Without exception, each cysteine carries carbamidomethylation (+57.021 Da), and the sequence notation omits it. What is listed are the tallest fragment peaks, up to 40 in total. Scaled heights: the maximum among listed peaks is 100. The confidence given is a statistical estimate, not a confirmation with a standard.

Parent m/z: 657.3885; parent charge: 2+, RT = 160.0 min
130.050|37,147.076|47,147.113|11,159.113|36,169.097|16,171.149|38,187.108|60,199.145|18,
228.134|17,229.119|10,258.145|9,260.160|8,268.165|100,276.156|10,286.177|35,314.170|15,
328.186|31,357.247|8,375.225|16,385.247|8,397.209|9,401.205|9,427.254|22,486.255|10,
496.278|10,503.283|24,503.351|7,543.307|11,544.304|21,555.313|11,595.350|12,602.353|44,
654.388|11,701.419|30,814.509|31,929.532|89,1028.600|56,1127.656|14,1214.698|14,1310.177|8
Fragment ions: 147.113 = y1, 276.156 = y2, 375.225 = y3, 503.283 = y4, 602.353 = y5, 701.419 = y6, 814.509 = y7, 929.532 = y8, 1028.600 = y9, 1214.698 = y11, 187.108 = b2, 286.177 = b3, 385.247 = b4, 258.145 = y2-H2O, 486.255 = y4-NH3, 169.097 = b2-H2O, 268.165 = b3-H2O, 595.350 = b6-H2O, 159.113 = a2, 357.247 = a4, 171.149 = internal-VV-CO, 199.145 = internal-VV, 228.134 = internal-VQ, 229.119 = internal-DL, 314.170 = internal-VVD, 328.186 = internal-VDL, 401.205 = internal-SVVD, 427.254 = internal-VVDL
Shortlist:
- VSVVDLVVQVEK (confidence 0.99)
Elemental formula: C59H104N14O19 | Intensity explained: 80% | Bond coverage: 11 of 11 | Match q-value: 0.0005 | Precursor neutral mass: 1312.762 Da | Cleavage: one end was not made by the enzyme | Residues the ladder does not order: none

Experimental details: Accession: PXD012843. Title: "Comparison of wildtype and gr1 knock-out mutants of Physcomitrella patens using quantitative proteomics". Biological source: Physcomitrium patens. Sample details: material: protonema; treatment: low light; mixed genotypes: wild type background (plastid roGFP2 sensor line) and gr1 knockout. Protease for the digest: trypsin. Spectra were acquired by HCD fragmentation; the instrument was Q Exactive.